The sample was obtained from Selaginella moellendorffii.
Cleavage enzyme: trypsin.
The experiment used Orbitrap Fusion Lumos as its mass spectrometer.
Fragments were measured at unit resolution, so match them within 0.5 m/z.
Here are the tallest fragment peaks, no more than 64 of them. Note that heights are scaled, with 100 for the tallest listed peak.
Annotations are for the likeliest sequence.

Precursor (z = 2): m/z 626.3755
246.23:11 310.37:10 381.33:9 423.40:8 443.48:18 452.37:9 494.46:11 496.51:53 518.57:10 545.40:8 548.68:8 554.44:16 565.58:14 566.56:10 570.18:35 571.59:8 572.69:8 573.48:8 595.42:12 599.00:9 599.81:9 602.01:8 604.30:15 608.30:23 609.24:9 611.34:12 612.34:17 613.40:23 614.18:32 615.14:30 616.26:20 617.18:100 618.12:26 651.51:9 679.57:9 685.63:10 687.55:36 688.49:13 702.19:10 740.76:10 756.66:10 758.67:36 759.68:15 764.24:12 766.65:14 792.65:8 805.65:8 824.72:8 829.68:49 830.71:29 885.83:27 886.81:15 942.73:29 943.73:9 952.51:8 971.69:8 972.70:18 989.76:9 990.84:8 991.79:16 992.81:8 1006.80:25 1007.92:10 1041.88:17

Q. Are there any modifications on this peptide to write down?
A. Modifications to report: none.

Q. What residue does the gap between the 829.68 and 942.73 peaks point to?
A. The gap amounts to 113.05; the matching residue is leucine or isoleucine (L/I) at residue mass 113.08.

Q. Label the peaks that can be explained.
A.
ion	m/z
y2 +AR	246.23
y5 +IVD	573.48
y7 +GG	687.55
y8 +A	758.67
y9 +A	829.68
y10 +I	942.73
y11 +V	1041.88
y12 2+ +P	570.18
b3 +IPV	310.37
b4 +I	423.40
b5 +A	494.46
b6 +A	565.58
b8 +GG	679.57
b9 +I	792.65
b11 +VD	1006.80
precursor-H2O 2+	617.18
y7 isotope	688.49
y8 isotope	759.68
y9 isotope	830.71
y10 isotope	943.73
b11 isotope	1007.92

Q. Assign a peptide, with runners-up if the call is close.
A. IPVIAAGGIVDAR
Reliability: 99%

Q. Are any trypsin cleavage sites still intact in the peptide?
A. Zero.